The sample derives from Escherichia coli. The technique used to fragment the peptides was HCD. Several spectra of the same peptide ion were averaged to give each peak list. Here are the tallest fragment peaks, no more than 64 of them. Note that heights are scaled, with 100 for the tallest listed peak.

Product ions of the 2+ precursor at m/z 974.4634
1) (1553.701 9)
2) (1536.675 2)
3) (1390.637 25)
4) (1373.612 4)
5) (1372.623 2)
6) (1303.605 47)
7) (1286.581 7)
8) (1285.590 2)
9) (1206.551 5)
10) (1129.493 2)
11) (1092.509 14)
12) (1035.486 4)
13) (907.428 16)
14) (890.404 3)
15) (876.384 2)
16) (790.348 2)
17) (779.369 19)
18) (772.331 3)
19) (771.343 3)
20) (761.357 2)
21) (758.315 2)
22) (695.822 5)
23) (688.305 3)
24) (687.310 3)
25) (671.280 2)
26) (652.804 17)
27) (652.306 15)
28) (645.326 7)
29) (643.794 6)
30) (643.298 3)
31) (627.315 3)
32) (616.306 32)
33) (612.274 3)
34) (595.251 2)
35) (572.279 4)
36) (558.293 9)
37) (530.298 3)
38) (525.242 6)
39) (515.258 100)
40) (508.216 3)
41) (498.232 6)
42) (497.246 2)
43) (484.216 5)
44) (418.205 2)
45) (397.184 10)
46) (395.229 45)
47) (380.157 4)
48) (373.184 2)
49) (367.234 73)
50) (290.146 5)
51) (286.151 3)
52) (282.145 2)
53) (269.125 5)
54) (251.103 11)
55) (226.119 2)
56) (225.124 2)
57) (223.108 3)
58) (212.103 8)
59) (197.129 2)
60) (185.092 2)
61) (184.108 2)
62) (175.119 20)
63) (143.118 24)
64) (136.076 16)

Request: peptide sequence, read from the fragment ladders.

The uncharged mass of the precursor at m/z 974.4634 (2+) is 1946.912 Da.

y-ion ladder, read starting at the C-terminus, from H2O plus a proton (19.018):
y1 175.119: +156.101 = R
y2 290.146: +115.027 = D
y3 418.205: +128.059 = Q
y4 515.258: +97.053 = P
y5 616.306: +101.048 = T
y6 779.369: +163.063 = Y
y7 907.428: +128.059 = Q
y8 1035.486: +128.058 = Q
y9 1092.509: +57.023 = G
y10 1206.551: +114.042 = N
y11 1303.605: +97.054 = P
y12 1390.637: +87.032 = S
y13 1553.701: +163.064 = Y
What remains between the final y ion and the whole peptide (MH+)? 394.22 = residues not identified by this step

From a start of one proton (1.007), the b ions read from the N-terminal end:
b(n) 225.124: +224.117 = residues not identified by this step
b(n) 282.145: +57.021 = G
b(n) 395.229: +113.084 = L/I
b(n) 558.293: +163.064 = Y
b(n) 645.326: +87.033 = S

The steps fix [224.117 Da]GLYSPNGQQYTPQDR, where a mass stands for residues that they leave open. Leu and Ile weigh the same, so both are written L.

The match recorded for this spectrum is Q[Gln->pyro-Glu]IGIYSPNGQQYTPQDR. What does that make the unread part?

- Q[Gln->pyro-Glu]I: calculated 224.116, observed 224.117
Total: 1946.912 Da calculated, 1946.912 Da from the precursor.

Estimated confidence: confident, 99%
Fragment matches: 515.258: y4 | 367.234: a4 | 1303.605: y11 | 395.229: b4 | 616.306: y5 | 1390.637: y12 | 175.119: y1 | 779.369: y6 | 652.804: y11^2 M+1 | 907.428: y7 | 136.076: Imm-Y | 652.306: y11^2 | 1092.509: y9 | 251.103: internal YS | 397.184: internal PNGQ | 1553.701: y13 | 558.293: b5 | 212.103: internal PN | 645.326: b6 | 1286.581: y11-NH3 | 498.232: y4-NH3 | 525.242: internal PNGQQ | 643.794: y11-NH3^2 | 290.146: y2 | 269.125: internal PNG | 695.822: y12^2 | 1206.551: y10 | 1035.486: y8 | 1373.612: y12-NH3 | 627.315: b6-H2O | 643.298: y11-H2O^2 | 890.404: y7-NH3 | 687.310: y12-NH3^2 | 688.305: internal PNGQQY | 530.298: a5 | 223.108: internal YS-CO | 225.124: b2 | 226.119: internal PQ | 197.129: a2 | 282.145: b3 | 497.246: y4-H2O | 1285.590: y11-H2O | 761.357: y6-H2O | 1536.675: y13-NH3 | 185.092: internal SP | 1372.623: y12-H2O | 184.108: internal PN-CO | 418.205: y3